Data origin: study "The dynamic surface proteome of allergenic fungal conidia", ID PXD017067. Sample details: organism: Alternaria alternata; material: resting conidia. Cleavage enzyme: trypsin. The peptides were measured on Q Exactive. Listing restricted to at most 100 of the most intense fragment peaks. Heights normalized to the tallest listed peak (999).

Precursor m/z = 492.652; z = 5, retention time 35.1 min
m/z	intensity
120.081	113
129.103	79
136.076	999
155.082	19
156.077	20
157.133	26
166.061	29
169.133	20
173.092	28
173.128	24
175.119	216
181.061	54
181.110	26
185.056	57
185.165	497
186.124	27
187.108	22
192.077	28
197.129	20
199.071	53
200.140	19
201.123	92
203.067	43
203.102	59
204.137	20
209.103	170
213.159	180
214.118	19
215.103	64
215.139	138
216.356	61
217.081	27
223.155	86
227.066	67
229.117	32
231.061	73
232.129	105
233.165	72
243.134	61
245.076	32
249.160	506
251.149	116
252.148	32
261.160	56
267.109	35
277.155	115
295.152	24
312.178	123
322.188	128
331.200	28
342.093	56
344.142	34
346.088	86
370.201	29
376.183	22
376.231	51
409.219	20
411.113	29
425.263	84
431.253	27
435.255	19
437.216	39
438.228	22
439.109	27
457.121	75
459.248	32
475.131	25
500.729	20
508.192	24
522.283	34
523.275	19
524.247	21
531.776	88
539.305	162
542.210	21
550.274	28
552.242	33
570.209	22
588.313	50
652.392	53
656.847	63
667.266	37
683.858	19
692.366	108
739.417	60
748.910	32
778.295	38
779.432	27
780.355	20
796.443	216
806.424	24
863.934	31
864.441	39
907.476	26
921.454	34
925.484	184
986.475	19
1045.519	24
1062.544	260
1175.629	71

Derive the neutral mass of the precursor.
Using (m/z − 1.00728) × 5, the mass is 2458.224 Da.

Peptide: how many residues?
21 residues in total.

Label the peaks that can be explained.
mz,ion
175.12,y1 +R
312.18,y2 +H
425.26,y3 +I
539.31,y4 +N
652.39,y5 +L
739.42,y6 +S
796.44,y7 +G
925.48,y8 +E
1062.54,y9 +H
531.78,y9^2+
1175.63,y10 +I
588.31,y10^2+
656.85,y11^2+ +H
692.37,y12^2+ +A
748.91,y13^2+ +I
806.42,y14^2+ +D
863.93,y15^2+ +D
921.45,y16^2+ +D
213.16,b2 +VL
295.15,y2-NH3
522.28,y4-NH3
907.48,y8-H2O
1045.52,y9-NH3
683.86,y12-NH3^2+
185.17,a2
173.13,int SL-CO
181.11,int AH-CO
201.12,int SL
203.07,int DD-CO
209.10,int AH
215.14,int LE-CO
217.08,int ED-CO
223.16,int HI-CO
227.07,int ED-H2O
229.12,int DI
231.06,int DD
243.13,int LE
245.08,int ED
249.16,int LY-CO
251.15,int HI
267.11,int HE
277.16,int LY
322.19,int IAH
344.14,int DDI
346.09,int DDD
437.22,int DIAH
459.25,int AHIH
475.13,int EDDD
136.08,imm. Y
864.44,y15^2+ isotope

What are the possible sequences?
VLYLEDDDIAHIHEGSLNIHR (99%)

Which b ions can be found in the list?
b2.

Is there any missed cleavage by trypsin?
Zero missed sites.

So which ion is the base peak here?
The peak at m/z 136.076 belongs to imm. Y, i.e. the immonium ion of tyrosine.

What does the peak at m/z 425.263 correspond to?
m/z 425.263: y3, the last 3 residues (IHR), charge 1+.